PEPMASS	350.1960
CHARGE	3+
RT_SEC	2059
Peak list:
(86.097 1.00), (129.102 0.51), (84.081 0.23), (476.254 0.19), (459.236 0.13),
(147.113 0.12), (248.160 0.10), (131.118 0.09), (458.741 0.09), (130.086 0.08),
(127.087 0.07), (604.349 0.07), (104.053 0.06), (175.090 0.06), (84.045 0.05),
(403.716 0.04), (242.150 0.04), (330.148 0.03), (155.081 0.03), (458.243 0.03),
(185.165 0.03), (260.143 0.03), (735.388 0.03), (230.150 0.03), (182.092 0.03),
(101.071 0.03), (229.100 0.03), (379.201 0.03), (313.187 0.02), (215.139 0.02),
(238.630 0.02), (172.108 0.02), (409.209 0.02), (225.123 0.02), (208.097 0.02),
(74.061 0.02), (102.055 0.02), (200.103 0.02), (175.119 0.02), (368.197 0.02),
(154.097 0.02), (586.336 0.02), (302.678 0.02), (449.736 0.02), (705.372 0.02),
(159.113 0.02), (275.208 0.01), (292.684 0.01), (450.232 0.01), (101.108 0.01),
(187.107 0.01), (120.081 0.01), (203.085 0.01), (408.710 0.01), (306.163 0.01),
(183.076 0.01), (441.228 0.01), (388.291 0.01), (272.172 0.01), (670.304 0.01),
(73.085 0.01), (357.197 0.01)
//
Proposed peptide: IQAMKPMTK picked at isotope +1 (confidence 0.90)
Theoretical neutral mass: 1046.5617 Da
Matched intensity: 85%
Bond coverage: 7 of 8
Measured neutral mass: 1047.566 Da (M+1 peak)
Order not shown by the fragments: I1-Q2
Ion assignments: 147.113 is y1 +K; 74.061 is y1^2+; 248.160 is y2 +T; 379.201 is y3 +M; 476.254 is y4 +P; 238.630 is y4^2+; 604.349 is y5 +K; 302.678 is y5^2+; 735.388 is y6 +M; 368.197 is y6^2+; 403.716 is y7^2+ +A; 242.150 is b2 +IQ; 313.187 is b3 +A; 129.102 is y1-18; 130.086 is y1-17; 230.150 is y2-18; 458.243 is y4-18; 586.336 is y5-18; 458.741 is y8-18^2+; 225.123 is b2-17; 172.108 is QA-28 internal; 175.090 is AM-28 internal; 200.103 is QA internal; 203.085 is AM internal; 229.100 is PM internal; 260.143 is MK internal; 330.148 is PMT internal; 357.197 is MKP internal; 459.236 is QAMK internal; 84.045 is immonium Q-17; 84.081 is immonium K-17; 86.097 is immonium L/I; 101.071 is immonium Q; 101.108 is immonium K; 104.053 is immonium M

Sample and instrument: The study's record names Homo sapiens and Mus musculus. Digestion enzyme: trypsin. These spectra were measured on Q Exactive.